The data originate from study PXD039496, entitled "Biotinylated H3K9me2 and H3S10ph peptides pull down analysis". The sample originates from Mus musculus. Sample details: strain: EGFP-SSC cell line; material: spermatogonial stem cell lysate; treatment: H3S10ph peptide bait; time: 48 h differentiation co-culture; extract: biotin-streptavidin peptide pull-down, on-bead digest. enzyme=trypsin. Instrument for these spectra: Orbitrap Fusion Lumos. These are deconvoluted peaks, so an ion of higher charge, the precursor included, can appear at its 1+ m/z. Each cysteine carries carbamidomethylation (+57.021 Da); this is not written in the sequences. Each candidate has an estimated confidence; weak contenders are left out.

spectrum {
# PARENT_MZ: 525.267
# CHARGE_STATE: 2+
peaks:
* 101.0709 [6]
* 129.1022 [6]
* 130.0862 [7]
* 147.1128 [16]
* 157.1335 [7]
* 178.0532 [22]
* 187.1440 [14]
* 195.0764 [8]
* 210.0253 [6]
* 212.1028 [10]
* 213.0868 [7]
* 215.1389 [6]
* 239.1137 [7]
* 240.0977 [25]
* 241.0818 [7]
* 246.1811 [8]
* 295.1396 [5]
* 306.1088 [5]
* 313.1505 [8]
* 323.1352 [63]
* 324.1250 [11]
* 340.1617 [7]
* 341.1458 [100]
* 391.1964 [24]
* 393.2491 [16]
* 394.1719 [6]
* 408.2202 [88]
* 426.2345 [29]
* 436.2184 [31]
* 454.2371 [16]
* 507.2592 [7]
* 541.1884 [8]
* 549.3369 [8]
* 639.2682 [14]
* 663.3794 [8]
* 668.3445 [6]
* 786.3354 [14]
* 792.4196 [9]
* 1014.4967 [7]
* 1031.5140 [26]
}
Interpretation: QEENGVFVK
P(correct): 99%
Alternatives: nothing close
Modified residues: none
Molecular formula: C46H72N12O16
Monoisotopic mass: 1048.5189 Da
Matched intensity: 22%
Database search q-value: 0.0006
Protein: tRNA (guanine(27)-N(2))-dimethyltransferase (Trmt1l, A2RSY6)
Organism: Mus musculus
Precursor neutral mass: 1048.519 Da
Stretches of unproven order: Q1-E2, G5-V6
Peak identities: 101.0709 -> a1, 129.1022 -> y1-H2O, 130.0862 -> y1-NH3, 147.1128 -> y1, 240.0977 -> b2-H2O, 241.0818 -> b2-NH3, 246.1811 -> y2, 393.2491 -> y3, 541.1884 -> b5-NH3, 549.3369 -> y5, 639.2682 -> b6-H2O, 663.3794 -> y6, 786.3354 -> b7-H2O, 792.4196 -> y7